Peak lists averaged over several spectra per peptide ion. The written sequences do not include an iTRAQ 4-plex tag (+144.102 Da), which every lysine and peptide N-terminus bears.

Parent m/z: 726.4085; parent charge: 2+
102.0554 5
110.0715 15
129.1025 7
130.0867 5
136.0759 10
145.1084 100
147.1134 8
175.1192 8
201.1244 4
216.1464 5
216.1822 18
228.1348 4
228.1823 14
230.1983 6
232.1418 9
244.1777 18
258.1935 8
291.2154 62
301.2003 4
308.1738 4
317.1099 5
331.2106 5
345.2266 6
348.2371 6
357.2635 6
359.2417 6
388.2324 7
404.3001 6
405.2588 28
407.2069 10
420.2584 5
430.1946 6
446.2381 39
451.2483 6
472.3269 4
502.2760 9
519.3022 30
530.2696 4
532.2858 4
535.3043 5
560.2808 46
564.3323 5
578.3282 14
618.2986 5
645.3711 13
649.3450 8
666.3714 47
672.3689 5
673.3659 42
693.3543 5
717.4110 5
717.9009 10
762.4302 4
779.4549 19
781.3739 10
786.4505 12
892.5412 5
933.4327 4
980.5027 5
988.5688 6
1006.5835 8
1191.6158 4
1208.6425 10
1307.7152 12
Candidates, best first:
1. VSDNLIFNNK 99%
PTMs: only the fixed ones; Formula: C59[13C]6H106N16[15N]2O19; Theoretical neutral mass: 1450.8024 Da; Explained intensity: 69%; Backbone bonds with an ion: 9 of 9; Order taken from the database: none
Annotation: whole tag at 145.1084; a1 at 216.1822; int(NL) at 228.1348; b1 at 244.1777; y1 at 291.2154; int(SDN) at 317.1099; b2 at 331.2106; y2-NH3 at 388.2324; y2 at 405.2588; int(SDNL) at 430.1946; b3 at 446.2381; y3-NH3 at 502.2760; y3 at 519.3022; a4 at 532.2858; b4 at 560.2808; a5 at 645.3711; y4-NH3 at 649.3450; y4 at 666.3714; b5 at 673.3659; p-H2O^2 at 717.4110; p-NH3^2 at 717.9009; y5-NH3 at 762.4302; y5 at 779.4549; b6 at 786.4505; y6 at 892.5412; y7 at 1006.5835; y9-NH3 at 1191.6158; y9 at 1208.6425

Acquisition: The sample was sourced from Plasmodium falciparum. Fragmentation: HCD.